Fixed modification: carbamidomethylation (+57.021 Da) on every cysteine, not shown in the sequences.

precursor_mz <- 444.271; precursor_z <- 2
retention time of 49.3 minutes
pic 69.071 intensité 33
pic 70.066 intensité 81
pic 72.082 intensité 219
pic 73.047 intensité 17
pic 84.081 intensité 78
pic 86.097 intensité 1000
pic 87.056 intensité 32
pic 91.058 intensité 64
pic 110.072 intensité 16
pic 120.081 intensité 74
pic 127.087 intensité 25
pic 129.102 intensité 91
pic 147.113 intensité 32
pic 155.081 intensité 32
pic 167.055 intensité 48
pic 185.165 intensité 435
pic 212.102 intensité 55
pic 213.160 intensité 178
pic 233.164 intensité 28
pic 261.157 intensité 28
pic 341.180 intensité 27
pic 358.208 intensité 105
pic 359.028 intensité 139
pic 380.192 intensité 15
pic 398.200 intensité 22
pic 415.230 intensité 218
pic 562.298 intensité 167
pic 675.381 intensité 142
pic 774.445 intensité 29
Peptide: IVIFGPNK 99%
PTMs: none
Chemical formula: C43H70N10O10
Theoretical neutral mass: 886.5276 Da
Share of listed intensity explained: 90%
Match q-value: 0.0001
From protein: ATPase 1, plasma membrane-type (AHA1, P20649)
Position in protein: 42-49
Taxon: Arabidopsis thaliana
Neutral mass: 886.527 Da
Matched peaks: 70.066 = imm P; 72.082 = imm V; 84.081 = imm K-NH3; 86.097 = imm L/I; 87.056 = imm N; 120.081 = imm F; 127.087 = int(GP-CO); 129.102 = y1-H2O; 147.113 = y1; 155.081 = int(GP); 185.165 = a2; 212.102 = int(PN); 213.160 = b2; 261.157 = y2; 341.180 = y3-NH3; 358.208 = y3; 398.200 = y4-NH3; 415.230 = y4; 562.298 = y5; 675.381 = y6; 774.445 = y7

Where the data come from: Organism(s): Arabidopsis thaliana. The protein sample was treated with trypsin for digestion. Acquisition instrument: Q Exactive.